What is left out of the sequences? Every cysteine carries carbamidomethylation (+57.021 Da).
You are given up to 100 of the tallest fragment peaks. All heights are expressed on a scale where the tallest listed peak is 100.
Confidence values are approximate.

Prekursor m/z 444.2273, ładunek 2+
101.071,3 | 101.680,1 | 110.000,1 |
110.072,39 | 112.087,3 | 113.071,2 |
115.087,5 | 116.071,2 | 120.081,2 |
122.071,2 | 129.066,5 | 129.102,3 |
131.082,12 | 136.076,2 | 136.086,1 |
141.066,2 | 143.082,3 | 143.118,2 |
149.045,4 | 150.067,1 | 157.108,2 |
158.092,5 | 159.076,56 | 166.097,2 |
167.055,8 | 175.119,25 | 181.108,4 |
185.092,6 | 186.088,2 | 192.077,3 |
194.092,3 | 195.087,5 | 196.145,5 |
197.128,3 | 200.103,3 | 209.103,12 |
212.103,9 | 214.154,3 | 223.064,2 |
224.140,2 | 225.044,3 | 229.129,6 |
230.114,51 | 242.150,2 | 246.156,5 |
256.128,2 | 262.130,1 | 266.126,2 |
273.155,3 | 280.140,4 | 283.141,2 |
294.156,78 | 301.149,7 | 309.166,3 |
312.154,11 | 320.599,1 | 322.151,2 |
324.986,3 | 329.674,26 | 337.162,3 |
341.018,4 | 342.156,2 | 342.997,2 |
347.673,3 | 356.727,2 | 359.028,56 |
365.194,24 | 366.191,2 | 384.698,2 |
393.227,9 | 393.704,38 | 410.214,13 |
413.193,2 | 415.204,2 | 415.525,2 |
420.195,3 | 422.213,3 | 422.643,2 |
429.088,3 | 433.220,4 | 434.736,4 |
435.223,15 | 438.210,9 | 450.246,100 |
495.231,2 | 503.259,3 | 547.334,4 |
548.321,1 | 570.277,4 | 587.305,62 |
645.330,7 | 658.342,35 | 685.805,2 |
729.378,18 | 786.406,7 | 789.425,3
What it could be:
  TGAAHGFAR: near certain, 99%
PTMs: none; Molecular formula: C38H58N14O11; Backbone bonds with an ion: 8 of 8; Taxon: Burkholderia thailandensis; Precursor neutral mass: 886.440 Da; Residues whose order the peaks leave open: none
Marked peaks: int(GA-28) = 101.071, immonium H = 110.072, immonium R-17 = 112.087, int(AA-28) = 115.087, immonium F = 120.081, int(GA) = 129.066, a2 = 131.082, b2-18 = 141.066, int(AA) = 143.082, y1-18 = 157.108, y1-17 = 158.092, b2 = 159.076, y1 = 175.119, int(AH-28) = 181.108, int(HG) = 195.087, int(GAA) = 200.103, int(AH) = 209.103, b3-18 = 212.103, y2-17 = 229.129, b3 = 230.114, y2 = 246.156, int(AHG) = 266.126, a4 = 273.155, int(AAH) = 280.140, b4-18 = 283.141, y5(2+) = 294.156, b4 = 301.149, y6(2+) = 329.674, int(GAAH) = 337.162, int(HGF) = 342.156, y7(2+) = 365.194, y3 = 393.227, y8(2+) = 393.704, a5 = 410.214, int(AHGF) = 413.193, b5-18 = 420.195, y4-17 = 433.220, p-18(2+) = 435.223, b5 = 438.210, y4 = 450.246, b6 = 495.231, y5-17 = 570.277, y5 = 587.305, y6 = 658.342, y7 = 729.378, y8 = 786.406

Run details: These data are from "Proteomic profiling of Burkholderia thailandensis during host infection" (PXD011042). Organisms in this study: Homo sapiens and Burkholderia thailandensis. Experimental condition: extract: total lysate (input); fraction: gel band 9. The proteins underwent trypsin digestion. Instrument of acquisition: Q Exactive.